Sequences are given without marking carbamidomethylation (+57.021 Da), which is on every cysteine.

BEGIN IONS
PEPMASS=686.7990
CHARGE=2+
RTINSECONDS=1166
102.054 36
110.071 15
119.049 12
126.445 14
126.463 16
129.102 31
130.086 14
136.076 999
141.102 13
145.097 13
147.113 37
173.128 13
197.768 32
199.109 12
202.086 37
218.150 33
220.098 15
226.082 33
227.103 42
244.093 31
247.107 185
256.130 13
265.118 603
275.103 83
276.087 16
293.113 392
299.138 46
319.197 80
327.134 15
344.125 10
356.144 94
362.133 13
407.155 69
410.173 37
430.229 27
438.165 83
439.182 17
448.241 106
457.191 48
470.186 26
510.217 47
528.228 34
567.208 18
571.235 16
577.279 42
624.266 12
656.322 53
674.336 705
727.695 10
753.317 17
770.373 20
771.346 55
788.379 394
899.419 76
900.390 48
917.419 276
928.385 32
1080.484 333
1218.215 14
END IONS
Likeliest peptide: EYYENPEETAK - 0.99
Chemical formula: C60H85N13O24; Theoretical neutral mass: 1371.5830 Da; Taxon: Sordaria macrospora; Measured neutral mass: 1371.583 Da; Stretches of unproven order: E1-Y2
What each peak is:
imm Y 136.076
y6 674.336
a2 265.118
y7 788.379
b2 293.113
y9 1080.484
y8 917.419
y4 448.241
internal-PEE 356.144
b2-18 275.103
b3-18 438.165
y3 319.197
y8-18 899.419
internal-YEN 407.155
y7-17 771.346
y6-18 656.322
internal-PEET 457.191
y8-17 900.390
internal-YY-28 299.138
internal-PE 227.103
y5 577.279
y1 147.113
a1 102.054
internal-PEETA 528.228
y2 218.150
internal-EN-18 226.082
internal-EN 244.093
y1-18 129.102
y4-18 430.229
internal-ENPE 470.186
y7-18 770.373
b4-18 567.208
internal-YY 327.134
y1-17 130.086
internal-PE-28 199.109

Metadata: The sample was obtained from Sordaria macrospora. Sample details: strain: R19027 (wild type); genotype: wild type; genome: PRJNA391581; material: mycelium; time: 7 days; medium: BMM liquid medium; method: trypsin digestion, pH 8. Protein cleavage by trypsin.